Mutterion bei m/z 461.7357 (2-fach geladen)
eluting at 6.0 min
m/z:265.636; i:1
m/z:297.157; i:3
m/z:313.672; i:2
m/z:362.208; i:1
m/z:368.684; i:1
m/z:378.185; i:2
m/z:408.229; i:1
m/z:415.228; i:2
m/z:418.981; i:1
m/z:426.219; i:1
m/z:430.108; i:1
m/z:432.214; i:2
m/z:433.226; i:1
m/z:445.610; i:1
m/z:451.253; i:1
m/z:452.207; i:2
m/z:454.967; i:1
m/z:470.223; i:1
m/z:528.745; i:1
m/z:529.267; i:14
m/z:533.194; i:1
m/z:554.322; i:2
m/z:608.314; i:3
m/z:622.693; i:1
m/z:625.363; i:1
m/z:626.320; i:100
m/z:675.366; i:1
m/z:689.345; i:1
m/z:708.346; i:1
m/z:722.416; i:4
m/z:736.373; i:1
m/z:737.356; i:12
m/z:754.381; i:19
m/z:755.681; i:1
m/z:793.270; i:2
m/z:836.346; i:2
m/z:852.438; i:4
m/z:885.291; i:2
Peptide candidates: {"APQPPAADR": "near certain"}
Mods: none; Elemental formula: C39H63N13O13; Calculated mass: 921.4668 Da; Precursor error: -10.8 ppm; Share of listed intensity explained: 80%; Backbone bonds with an ion: 5 of 8; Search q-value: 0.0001; Organism: Periconia digitata; Measured neutral mass: 921.457 Da
Marked peaks:
mz,ion
297.157,b3
313.672,y6^2
368.684,y7-H2O^2
426.219,y8^2
432.214,y4
452.207,internal-PPAAD
529.267,y5
608.314,y6-H2O
626.320,y6
736.373,y7-H2O
737.356,y7-NH3
754.381,y7

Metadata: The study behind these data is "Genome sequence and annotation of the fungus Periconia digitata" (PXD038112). The sample originates from Periconia digitata. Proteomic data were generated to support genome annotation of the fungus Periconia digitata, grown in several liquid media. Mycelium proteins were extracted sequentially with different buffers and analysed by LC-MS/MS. Sample conditions: strain: Y3 (CNCM I-4278); material: mycelium. Proteolysis: trypsin. MS/MS acquired on timsTOF Pro.